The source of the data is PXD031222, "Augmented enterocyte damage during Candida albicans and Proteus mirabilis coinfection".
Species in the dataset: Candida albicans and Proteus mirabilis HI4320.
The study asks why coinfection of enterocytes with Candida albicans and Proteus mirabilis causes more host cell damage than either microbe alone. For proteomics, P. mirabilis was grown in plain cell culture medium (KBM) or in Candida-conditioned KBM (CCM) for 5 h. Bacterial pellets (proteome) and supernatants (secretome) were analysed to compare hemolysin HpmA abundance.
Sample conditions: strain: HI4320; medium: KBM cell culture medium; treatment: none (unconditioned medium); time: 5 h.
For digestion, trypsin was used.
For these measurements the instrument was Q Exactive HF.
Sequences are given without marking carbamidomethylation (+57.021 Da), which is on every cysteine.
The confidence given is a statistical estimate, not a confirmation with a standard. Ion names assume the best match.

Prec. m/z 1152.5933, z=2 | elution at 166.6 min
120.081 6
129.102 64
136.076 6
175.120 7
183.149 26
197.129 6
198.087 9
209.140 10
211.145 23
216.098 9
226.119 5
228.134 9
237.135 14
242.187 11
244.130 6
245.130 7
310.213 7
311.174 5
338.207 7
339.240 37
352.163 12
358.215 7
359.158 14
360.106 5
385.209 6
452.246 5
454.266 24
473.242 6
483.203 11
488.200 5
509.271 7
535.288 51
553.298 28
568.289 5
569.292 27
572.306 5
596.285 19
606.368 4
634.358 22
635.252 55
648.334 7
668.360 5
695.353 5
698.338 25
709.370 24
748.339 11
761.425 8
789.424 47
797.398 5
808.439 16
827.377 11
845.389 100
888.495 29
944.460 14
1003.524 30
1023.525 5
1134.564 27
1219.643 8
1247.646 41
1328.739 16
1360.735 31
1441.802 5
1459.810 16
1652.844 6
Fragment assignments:
635.25	y5
748.34	y6 +L
845.39	y7 +P
944.46	y8 +V
1652.84	y14
338.21	b3 +[-17.0265]-QLI
452.25	b4 +N
553.30	b5 +T
789.42	b7 +VH
888.50	b8 +V
1003.52	b9 +D
1134.56	b10 +M
1247.65	b11 +L
1360.74	b12 +I
1459.81	b13 +V
827.38	y7-H2O
535.29	b5-H2O
634.36	b6-H2O
1441.80	b13-H2O
197.13	a2
310.21	a3
183.15	internal PL-CO
198.09	internal NT-H2O
209.14	internal VH-CO
211.15	internal PL
216.10	internal NT
228.13	internal IN
237.14	internal VH
242.19	internal LK
244.13	internal KD
245.13	internal ML
339.24	internal PLK
352.16	internal HVD
358.22	internal MLI
359.16	internal KDD
360.11	internal DDE
454.27	internal PLKD
473.24	internal DMLI
483.20	internal HVDM
488.20	internal KDDE
569.29	internal PLKDD
698.34	internal PLKDDE
Proposed sequence: [-17.0265]-QLINTVHVDMLIVPLKDDEE
Confidence: 0.99
Modifications: cyclisation to pyroglutamate on the N-terminus | Elemental formula: C102H166N24O34S | Theoretical neutral mass: 2303.1719 Da | Error: +0.1 ppm | Share of listed intensity explained: 78% | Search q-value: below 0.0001 | Neutral mass: 2303.172 Da | Order not fixed by the main ion series: Q1-I3, K16-E20